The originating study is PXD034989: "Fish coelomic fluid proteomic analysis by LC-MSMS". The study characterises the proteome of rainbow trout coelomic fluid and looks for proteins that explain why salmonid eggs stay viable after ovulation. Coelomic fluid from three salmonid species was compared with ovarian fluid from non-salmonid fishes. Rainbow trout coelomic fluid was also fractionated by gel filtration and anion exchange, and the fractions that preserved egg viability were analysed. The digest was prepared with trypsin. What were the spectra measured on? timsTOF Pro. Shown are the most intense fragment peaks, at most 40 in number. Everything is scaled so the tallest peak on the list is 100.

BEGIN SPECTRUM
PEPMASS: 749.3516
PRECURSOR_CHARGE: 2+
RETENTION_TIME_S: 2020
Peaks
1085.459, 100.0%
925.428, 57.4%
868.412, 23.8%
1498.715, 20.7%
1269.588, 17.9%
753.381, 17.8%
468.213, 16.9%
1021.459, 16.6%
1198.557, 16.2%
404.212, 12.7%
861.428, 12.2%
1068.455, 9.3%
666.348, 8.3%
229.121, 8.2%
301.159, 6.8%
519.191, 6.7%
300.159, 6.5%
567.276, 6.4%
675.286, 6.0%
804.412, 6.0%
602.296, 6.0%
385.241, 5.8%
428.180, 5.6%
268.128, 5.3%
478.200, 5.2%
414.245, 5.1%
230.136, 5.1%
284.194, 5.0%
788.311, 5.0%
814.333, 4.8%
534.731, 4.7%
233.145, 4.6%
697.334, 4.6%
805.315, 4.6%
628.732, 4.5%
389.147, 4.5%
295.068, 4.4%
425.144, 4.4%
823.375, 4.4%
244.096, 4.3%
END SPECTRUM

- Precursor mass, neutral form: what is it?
  First m/z − 1.00728, then × 2: 1496.689 Da.

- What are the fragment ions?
  - y4, 468.213
- y5, 567.276
- y6, 666.348
- y7, 753.381
- y8, 868.412
- y9, 925.428
- y10, 1085.459
- y11, 1198.557
- y12, 1269.588
- b2, 229.121
- b3, 300.159
- y4-CH4SO, 404.212
- y8-CH4SO, 804.412
- y9-CH4SO, 861.428
- y10-CH4SO, 1021.459
- b8-H2O, 814.333

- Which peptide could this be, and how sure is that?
  VEALC(cam)GDSVVM(ox)SSK - near certain

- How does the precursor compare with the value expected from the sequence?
  m/z (calc) = 749.3498; error = +2.4 ppm.

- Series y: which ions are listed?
  y4, y5, y6, y7, y8, y9, y10, y11 and y12.

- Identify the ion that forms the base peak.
  m/z: 1085.459 | Ion: y10 | Description: the last 10 residues (CGDSVVMSSK), charge 1+